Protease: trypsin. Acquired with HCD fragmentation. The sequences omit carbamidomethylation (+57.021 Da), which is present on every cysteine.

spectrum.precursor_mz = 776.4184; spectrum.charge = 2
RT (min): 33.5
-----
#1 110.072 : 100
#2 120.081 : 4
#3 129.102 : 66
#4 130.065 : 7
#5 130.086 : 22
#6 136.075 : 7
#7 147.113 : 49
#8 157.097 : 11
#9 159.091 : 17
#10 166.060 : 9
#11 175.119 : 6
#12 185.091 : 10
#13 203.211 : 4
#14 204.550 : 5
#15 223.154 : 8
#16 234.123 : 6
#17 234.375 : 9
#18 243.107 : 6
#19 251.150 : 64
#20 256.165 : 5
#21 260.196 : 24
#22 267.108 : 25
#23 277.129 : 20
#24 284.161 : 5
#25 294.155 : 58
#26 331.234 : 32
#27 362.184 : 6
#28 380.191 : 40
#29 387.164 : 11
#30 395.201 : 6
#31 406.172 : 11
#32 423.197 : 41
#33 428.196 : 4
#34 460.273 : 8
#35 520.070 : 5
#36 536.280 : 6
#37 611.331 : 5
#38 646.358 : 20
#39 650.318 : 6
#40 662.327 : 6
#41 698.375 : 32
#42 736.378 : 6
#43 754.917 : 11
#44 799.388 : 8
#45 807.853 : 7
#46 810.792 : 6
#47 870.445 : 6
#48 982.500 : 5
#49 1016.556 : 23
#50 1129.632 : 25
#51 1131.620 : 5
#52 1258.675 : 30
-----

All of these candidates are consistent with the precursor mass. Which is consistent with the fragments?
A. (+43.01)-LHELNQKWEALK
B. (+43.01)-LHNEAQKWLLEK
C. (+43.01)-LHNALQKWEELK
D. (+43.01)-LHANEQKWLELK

Best fit: A
How many b and y ions does each candidate match? 14 for A, 5 for B, 6 for C and 6 for D.

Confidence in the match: 99%
Identified fragments:
| m/z | ion |
|---|---|
| 110.07 | immonium H |
| 129.10 | a1 |
| 130.09 | y1-NH3 |
| 147.11 | y1 |
| 157.10 | b1 |
| 159.09 | immonium W |
| 243.11 | int(NQ) |
| 260.20 | y2 |
| 267.11 | int(HE) |
| 294.16 | b2 |
| 331.23 | y3 |
| 362.18 | int(HEL-H2O) |
| 380.19 | int(HEL) |
| 387.16 | int(WEA) |
| 395.20 | a3 |
| 423.20 | b3 |
| 460.27 | y4 |
| 536.28 | b4 |
| 646.36 | y5 |
| 650.32 | b5 |
| 698.38 | y11²⁺ |
| 1016.56 | y8 |
| 1129.63 | y9 |
| 1258.68 | y10 |